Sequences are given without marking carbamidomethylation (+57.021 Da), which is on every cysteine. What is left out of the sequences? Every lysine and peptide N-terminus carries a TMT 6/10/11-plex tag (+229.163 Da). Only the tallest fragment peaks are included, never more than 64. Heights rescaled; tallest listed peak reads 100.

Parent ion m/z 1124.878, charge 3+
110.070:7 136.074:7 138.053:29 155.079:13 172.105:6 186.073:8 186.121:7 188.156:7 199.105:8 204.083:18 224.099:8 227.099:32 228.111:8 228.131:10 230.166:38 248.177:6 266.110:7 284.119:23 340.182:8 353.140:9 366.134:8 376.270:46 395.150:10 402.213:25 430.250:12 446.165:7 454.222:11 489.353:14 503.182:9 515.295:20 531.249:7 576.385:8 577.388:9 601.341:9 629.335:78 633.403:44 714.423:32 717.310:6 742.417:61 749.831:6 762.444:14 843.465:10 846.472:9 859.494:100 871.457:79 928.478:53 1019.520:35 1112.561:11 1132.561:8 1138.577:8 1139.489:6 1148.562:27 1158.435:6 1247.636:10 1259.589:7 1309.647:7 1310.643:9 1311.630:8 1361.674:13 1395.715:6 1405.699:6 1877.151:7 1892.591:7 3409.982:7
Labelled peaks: 376.270 -> y1, 489.353 -> y2, 576.385 -> y3, 633.403 -> y4, 762.444 -> y5, 859.494 -> y6, 430.250 -> y6++, 1019.520 -> y7, 1148.562 -> y8, 1247.636 -> y9, 1361.674 -> y10, 402.213 -> b2, 515.295 -> b3, 629.335 -> b4, 742.417 -> b5, 871.457 -> b6, 928.478 -> b7, 1112.561 -> b9, 1259.589 -> b10, 601.341 -> a4, 714.423 -> a5, 843.465 -> a6, 155.079 -> int. GP, 199.105 -> int. PE-CO, 227.099 -> int. PE, 228.131 -> int. IN, 266.110 -> int. EGP-H2O, 284.119 -> int. EGP, 340.182 -> int. PEL, 446.165 -> int. PSM(+15.99)N, 454.222 -> int. PELN, 503.182 -> int. NVEC, 230.166 -> cleaved tag
Plausible peptides:
- GDINIEGPSM(+15.99)NIEGPELNVECPEGSLK: confident
Formula: C137[13C]8H236N34[15N]2O51S2 | Monoisotopic mass: 3371.6631 Da | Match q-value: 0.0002 | Species: Mus musculus | Measured neutral mass: 3371.612 Da | Order not fixed by the main ion series: G1-D2, P8-S9, N11-L17

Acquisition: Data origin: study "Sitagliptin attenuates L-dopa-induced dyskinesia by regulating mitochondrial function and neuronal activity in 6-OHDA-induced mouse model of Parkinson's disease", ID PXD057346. Material from Mus musculus was analysed. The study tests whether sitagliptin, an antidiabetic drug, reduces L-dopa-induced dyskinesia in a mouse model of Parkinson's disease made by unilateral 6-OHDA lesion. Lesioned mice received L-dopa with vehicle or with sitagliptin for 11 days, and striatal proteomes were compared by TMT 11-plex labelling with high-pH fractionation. Recorded for this sample: run type: fraction series; material: striatum; mixed conditions: vehicle + L-dopa and sitagliptin + L-dopa; fraction: fraction 07. Protease for the digest: trypsin. The measurements used Orbitrap Exploris 240 as the mass spectrometer and HCD for fragmentation.